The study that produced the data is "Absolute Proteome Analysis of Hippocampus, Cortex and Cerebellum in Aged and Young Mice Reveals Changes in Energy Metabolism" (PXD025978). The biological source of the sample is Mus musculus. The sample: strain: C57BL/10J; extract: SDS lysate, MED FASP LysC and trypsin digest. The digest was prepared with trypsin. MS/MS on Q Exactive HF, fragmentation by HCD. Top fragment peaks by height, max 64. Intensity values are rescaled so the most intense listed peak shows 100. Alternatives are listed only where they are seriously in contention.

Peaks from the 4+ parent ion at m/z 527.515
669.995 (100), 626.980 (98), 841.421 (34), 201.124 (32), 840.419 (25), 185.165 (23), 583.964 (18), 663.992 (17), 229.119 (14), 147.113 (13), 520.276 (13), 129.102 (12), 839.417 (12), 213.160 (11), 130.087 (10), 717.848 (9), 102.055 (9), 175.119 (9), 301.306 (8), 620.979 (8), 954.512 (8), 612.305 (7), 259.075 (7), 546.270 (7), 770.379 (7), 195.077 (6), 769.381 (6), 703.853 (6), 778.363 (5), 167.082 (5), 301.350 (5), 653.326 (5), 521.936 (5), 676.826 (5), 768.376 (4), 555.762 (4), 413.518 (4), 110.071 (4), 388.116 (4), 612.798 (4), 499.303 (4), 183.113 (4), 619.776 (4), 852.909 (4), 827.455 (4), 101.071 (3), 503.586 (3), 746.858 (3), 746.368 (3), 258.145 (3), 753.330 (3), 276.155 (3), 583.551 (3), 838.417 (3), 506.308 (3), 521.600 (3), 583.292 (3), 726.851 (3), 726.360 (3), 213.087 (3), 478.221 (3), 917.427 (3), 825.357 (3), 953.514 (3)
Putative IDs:
- VEELQREISNRSTSSSER, probability 0.99
Formula: C83H143N29O35
Matched intensity: 48%
Cleavages seen: 11 of 17
Neutral mass: 2106.031 Da
Stretches of unproven order: S9-R11, S12-S14, S15-E17
Peak identities: 101.071 (immonium Q); 102.055 (immonium E); 175.119 (y1); 201.124 (a2); 229.119 (b2); 478.221 (y4); 503.586 (y13 3+); 546.270 (y14 3+); 555.762 (y10 2+); 583.964 (y15 3+); 612.305 (y11 2+); 626.980 (y16 3+); 669.995 (y17 3+); 676.826 (y12 2+); 746.368 (y13-NH3 2+); 753.330 (y7)